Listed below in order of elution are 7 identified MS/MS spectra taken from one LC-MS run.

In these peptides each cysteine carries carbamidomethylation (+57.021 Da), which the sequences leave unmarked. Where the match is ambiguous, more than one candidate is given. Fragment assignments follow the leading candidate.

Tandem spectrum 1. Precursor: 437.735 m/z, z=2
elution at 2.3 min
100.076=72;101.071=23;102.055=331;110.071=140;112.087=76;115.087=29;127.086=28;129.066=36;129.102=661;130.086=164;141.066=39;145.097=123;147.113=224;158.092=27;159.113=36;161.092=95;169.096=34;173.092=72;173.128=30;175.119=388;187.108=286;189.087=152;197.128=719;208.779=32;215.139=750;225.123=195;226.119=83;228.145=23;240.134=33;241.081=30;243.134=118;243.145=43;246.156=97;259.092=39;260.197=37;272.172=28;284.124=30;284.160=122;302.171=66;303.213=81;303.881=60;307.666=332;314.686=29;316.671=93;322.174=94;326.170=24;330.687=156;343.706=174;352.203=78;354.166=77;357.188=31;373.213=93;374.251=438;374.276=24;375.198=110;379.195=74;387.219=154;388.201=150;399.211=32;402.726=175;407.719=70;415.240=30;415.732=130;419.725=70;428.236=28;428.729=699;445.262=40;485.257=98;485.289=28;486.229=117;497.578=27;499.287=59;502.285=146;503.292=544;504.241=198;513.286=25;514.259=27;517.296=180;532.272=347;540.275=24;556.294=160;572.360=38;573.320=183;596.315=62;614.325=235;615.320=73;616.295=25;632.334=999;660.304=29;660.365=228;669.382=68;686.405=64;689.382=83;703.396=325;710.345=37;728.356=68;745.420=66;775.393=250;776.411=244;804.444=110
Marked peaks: 102.055 a(1); 112.087 immonium R-NH3; 129.102 y(1)-H2O; 130.086 y(1)-NH3; 147.113 y(1); 215.139 a(2); 225.123 b(2)-H2O; 243.134 b(2); 243.145 y(4)-H2O²⁺; 303.213 y(2); 307.666 y(5)-H2O²⁺; 316.671 y(5)²⁺; 354.166 b(3)-H2O; 357.188 internal-EAR; 373.213 y(6)²⁺; 374.251 y(3); 428.729 parent-H2O²⁺; 486.229 internal-EEAR; 503.292 y(4); 614.325 y(5)-H2O; 632.334 y(5); 710.345 b(6)-H2O; 728.356 b(6); 745.420 y(6)
Peptide call: ELEEARK
Certainty: very high

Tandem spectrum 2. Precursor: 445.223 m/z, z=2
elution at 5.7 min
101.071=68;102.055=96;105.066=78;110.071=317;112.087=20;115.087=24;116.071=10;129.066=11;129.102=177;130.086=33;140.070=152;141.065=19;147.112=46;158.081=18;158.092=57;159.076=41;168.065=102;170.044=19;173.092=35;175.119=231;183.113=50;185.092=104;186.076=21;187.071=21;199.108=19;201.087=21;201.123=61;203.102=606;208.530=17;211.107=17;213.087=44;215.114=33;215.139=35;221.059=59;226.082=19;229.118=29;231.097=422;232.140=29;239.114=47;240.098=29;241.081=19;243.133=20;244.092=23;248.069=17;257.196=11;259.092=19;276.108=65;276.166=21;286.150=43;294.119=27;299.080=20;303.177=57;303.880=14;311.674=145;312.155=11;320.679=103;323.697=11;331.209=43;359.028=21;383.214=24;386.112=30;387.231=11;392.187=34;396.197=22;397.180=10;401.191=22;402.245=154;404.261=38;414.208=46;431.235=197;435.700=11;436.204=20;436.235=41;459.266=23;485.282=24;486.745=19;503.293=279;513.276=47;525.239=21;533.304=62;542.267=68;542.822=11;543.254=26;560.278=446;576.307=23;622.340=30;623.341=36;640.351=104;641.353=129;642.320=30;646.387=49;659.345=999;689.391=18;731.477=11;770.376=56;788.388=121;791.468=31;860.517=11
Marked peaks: 101.071 immonium Q; 102.055 immonium E; 112.087 immonium R-NH3; 158.092 y(1)-NH3; 175.119 y(1); 201.123 internal-EV-CO; 203.102 a(2); 211.107 internal-EV-H2O; 213.087 b(2)-H2O; 229.118 internal-EV; 231.097 b(2); 286.150 y(2)-NH3; 303.177 y(2); 312.155 b(3)-H2O; 414.208 y(3)-NH3; 431.235 y(3); 542.267 y(4)-H2O; 543.254 y(4)-NH3; 560.278 y(4); 642.320 y(5)-NH3; 659.345 y(5); 770.376 y(6)-H2O; 788.388 y(6)
Peptide call: TEVEQQR
Certainty: very high

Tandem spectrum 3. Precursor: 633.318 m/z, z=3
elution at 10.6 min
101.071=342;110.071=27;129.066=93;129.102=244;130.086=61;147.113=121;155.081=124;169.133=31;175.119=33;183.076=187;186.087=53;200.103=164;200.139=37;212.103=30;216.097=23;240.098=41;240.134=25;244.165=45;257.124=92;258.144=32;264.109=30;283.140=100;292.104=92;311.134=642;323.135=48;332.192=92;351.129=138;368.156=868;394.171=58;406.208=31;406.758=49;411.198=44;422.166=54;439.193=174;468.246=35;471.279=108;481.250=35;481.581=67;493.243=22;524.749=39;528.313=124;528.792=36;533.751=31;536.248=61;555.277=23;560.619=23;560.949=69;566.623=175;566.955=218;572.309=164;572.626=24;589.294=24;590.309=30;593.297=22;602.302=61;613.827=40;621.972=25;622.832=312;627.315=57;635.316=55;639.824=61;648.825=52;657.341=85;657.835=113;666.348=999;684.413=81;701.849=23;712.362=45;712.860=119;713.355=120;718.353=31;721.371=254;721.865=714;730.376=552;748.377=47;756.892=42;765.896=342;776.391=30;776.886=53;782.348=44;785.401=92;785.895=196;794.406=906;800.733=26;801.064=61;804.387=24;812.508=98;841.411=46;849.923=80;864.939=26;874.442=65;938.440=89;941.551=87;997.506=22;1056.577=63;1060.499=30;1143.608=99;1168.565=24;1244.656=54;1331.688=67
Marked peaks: 101.071 immonium Q; 129.066 internal-GA; 129.102 y(1)-H2O; 130.086 y(1)-NH3; 147.113 y(1); 155.081 a(2); 183.076 b(2); 186.087 internal-QG; 200.103 internal-AQ; 216.097 internal-QS; 257.124 internal-AQG; 258.144 y(2)-NH3; 283.140 a(3); 311.134 b(3); 332.192 y(3); 351.129 b(4)-NH3; 368.156 b(4); 406.758 y(7)²⁺; 411.198 a(5); 422.166 b(5)-NH3; 439.193 b(5); 471.279 y(8)²⁺; 528.313 y(5); 528.792 y(9)²⁺; 572.309 y(10)²⁺; 572.626 y(16)³⁺; 613.827 y(11)-H2O²⁺; 622.832 y(11)²⁺; 627.315 parent-H2O³⁺; 657.341 y(12)-H2O²⁺; 657.835 y(12)-NH3²⁺; 666.348 y(12)²⁺; 684.413 y(6); 721.371 y(13)-H2O²⁺; 721.865 y(13)-NH3²⁺; 730.376 y(13)²⁺; 756.892 y(14)-H2O²⁺; 765.896 y(14)²⁺; 785.401 y(15)-H2O²⁺; 785.895 y(15)-NH3²⁺; 794.406 y(15)²⁺; 812.508 y(7); 849.923 y(16)-NH3²⁺; 941.551 y(8); 1056.577 y(9); 1143.608 y(10); 1244.656 y(11); 1331.688 y(12)
Peptide call: [-17.0265]-QAQGAQSTSDEKRPVGQK
Certainty: very high

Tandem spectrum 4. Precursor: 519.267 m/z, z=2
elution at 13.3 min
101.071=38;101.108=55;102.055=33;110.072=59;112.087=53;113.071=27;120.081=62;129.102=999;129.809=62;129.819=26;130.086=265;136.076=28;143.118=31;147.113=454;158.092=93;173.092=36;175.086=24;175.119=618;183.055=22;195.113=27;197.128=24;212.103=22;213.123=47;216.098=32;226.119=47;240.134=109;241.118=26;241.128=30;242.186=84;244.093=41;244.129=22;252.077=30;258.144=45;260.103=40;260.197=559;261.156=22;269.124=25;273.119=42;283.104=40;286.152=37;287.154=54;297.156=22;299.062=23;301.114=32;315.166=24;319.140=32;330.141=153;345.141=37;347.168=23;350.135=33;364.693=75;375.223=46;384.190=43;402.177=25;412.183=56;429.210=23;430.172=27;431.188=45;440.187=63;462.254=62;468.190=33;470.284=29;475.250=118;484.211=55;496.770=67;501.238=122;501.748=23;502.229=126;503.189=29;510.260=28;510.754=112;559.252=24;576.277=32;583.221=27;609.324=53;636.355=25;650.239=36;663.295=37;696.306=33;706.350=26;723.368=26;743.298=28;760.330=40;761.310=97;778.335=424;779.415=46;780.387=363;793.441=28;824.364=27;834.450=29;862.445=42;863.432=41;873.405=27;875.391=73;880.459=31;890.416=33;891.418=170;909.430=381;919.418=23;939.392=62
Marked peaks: 101.108 a(1); 102.055 immonium E; 120.081 immonium F; 129.102 y(1)-H2O; 130.086 y(1)-NH3; 147.113 y(1); 240.134 b(2)-H2O; 241.118 b(2)-NH3; 242.186 y(2)-H2O; 258.144 b(2); 260.197 y(2); 283.104 internal-EGN-H2O; 297.156 b(3)-H2O; 301.114 internal-EGN; 315.166 b(3); 319.140 internal-GNF; 350.135 internal-FSD; 375.223 y(3); 412.183 b(4)-NH3; 429.210 b(4); 462.254 y(4); 510.260 parent-H2O²⁺; 510.754 parent-NH3²⁺; 559.252 b(5)-NH3; 576.277 b(5); 609.324 y(5); 723.368 y(6); 760.330 b(7)-H2O; 761.310 b(7)-NH3; 778.335 b(7); 780.387 y(7); 873.405 b(8)-H2O; 891.418 b(8); 909.430 y(8)
Peptide call: KEGNFSDLK
Certainty: very high

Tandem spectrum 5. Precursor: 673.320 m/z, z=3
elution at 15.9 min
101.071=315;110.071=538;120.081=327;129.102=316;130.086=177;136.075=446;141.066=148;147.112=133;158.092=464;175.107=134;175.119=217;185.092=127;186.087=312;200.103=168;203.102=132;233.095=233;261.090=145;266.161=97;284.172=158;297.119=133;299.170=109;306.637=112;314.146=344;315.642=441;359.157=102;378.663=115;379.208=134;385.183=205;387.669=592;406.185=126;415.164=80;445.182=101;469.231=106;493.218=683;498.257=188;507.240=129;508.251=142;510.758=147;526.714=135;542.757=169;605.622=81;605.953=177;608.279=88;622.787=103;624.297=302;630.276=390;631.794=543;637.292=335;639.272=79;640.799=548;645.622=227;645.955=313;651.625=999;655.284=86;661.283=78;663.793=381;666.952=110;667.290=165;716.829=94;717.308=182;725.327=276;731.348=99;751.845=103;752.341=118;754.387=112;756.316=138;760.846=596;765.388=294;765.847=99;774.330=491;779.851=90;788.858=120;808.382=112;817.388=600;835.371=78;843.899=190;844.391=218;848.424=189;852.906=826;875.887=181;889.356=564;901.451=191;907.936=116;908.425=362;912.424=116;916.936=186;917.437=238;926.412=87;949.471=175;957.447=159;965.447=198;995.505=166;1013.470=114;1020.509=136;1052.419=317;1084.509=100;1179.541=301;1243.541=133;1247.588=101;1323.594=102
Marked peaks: 101.071 immonium Q; 110.071 immonium H; 129.102 y(1)-H2O; 130.086 y(1)-NH3; 136.075 immonium Y; 147.112 y(1); 158.092 a(2); 186.087 b(2); 266.161 y(2)-H2O; 284.172 y(2); 297.119 b(3)-NH3; 314.146 b(3); 385.183 b(4); 498.257 y(7)²⁺; 624.297 y(9)²⁺; 725.327 y(11)²⁺; 751.845 y(12)-H2O²⁺; 752.341 y(12)-H2O²⁺ isotope; 760.846 y(12)²⁺; 808.382 y(13)-H2O²⁺; 817.388 y(13)²⁺; 843.899 y(14)-H2O²⁺; 844.391 y(14)-NH3²⁺; 852.906 y(14)²⁺; 907.936 y(15)-H2O²⁺; 908.425 b(9); 916.936 y(15)²⁺; 917.437 y(15)²⁺ isotope; 995.505 y(7); 1247.588 y(9)
Peptide call: NAQALASDHDYRTQYHK
Certainty: very high

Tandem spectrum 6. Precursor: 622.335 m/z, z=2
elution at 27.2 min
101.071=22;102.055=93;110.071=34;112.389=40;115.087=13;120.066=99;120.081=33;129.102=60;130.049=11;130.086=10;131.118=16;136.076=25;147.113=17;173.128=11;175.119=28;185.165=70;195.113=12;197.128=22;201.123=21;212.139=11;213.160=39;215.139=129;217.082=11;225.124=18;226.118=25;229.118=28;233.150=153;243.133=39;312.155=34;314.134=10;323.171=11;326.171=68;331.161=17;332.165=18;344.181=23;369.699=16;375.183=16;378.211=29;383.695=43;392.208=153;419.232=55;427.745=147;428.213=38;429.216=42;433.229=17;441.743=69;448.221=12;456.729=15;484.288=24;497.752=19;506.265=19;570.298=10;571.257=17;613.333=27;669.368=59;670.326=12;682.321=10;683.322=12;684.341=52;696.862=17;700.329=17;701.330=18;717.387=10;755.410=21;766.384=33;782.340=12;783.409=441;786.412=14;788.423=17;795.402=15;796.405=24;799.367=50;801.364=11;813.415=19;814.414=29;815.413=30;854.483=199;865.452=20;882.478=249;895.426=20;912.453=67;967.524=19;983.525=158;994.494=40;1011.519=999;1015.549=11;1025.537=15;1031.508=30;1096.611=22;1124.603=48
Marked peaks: 102.055 y(1)-H2O; 120.066 y(1); 185.165 a(2); 201.123 internal-LD-CO; 213.160 b(2); 215.139 y(2)-H2O; 225.124 internal-EL-H2O; 229.118 internal-LD; 233.150 y(2); 243.133 internal-EL; 344.181 y(3)-H2O; 383.695 b(7)-NH3²⁺; 392.208 b(7)²⁺; 433.229 b(8)-NH3²⁺; 441.743 b(8)²⁺; 484.288 b(4); 497.752 b(9)-NH3²⁺; 506.265 b(9)²⁺; 613.333 parent-H2O²⁺; 669.368 b(6); 755.410 a(7); 766.384 b(7)-NH3; 783.409 b(7); 854.483 a(8); 865.452 b(8)-NH3; 882.478 b(8); 983.525 a(9); 994.494 b(9)-NH3; 1011.519 b(9); 1031.508 y(9); 1096.611 a(10); 1124.603 b(10)
Peptide call: VLDRANNVELT
Certainty: very high

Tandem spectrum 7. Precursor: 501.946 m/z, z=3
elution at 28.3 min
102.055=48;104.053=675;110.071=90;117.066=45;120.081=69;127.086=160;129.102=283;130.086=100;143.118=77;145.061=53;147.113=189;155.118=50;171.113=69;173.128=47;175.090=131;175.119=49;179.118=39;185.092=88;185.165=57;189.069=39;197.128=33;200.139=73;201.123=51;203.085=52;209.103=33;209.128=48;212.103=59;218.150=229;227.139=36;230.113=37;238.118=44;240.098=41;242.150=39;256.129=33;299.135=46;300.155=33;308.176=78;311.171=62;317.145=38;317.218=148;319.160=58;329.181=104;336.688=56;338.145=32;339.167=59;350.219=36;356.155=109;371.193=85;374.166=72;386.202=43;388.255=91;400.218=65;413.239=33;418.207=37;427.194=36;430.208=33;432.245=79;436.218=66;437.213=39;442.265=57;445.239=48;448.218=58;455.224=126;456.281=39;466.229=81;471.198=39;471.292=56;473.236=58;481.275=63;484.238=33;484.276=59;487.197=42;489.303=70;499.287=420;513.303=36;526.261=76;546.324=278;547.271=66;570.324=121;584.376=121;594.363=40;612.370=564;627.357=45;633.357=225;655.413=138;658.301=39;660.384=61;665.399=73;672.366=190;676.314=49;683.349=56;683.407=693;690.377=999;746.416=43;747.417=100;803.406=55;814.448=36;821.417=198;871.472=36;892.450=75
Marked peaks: 102.055 immonium E; 104.053 immonium M; 117.066 internal-GS-CO; 129.102 y(1)-H2O; 130.086 y(1)-NH3; 143.118 internal-IG-CO; 145.061 internal-GS; 147.113 y(1); 171.113 internal-IG; 175.090 internal-AM-CO; 189.069 internal-MG; 200.139 b(2); 201.123 y(2)-NH3; 203.085 internal-AM; 212.103 internal-GTA-H2O; 218.150 y(2); 230.113 internal-GTA; 242.150 internal-GIA; 300.155 internal-EIG; 308.176 y(7)-H2O²⁺; 311.171 b(3)-H2O; 317.145 internal-SGTA; 317.218 y(3); 329.181 b(3); 336.688 y(8)-H2O²⁺; 371.193 internal-AEIG; 388.255 y(4); 413.239 internal-EIGI; 442.265 b(4); 471.292 y(5)-H2O; 481.275 b(5)-H2O; 489.303 y(5); 499.287 b(5); 546.324 y(6); 584.376 a(6); 594.363 b(6)-H2O; 612.370 b(6); 633.357 y(7); 655.413 a(7); 665.399 b(7)-H2O; 672.366 y(8)-H2O; 683.407 b(7); 690.377 y(8); 803.406 y(9)-H2O; 814.448 b(8); 821.417 y(9); 871.472 b(9); 892.450 y(10)
Peptide call: KAEIGIAMGSGTAVAK
Certainty: very high

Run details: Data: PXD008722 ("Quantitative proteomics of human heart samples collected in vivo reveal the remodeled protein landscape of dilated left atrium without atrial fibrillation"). The sample was taken from Homo sapiens. Sample conditions: material: right atrium biopsy; clinical group: mitral valve regurgitation; fraction: 2. Enzyme: trypsin. Data were collected with HCD fragmentation on Q Exactive.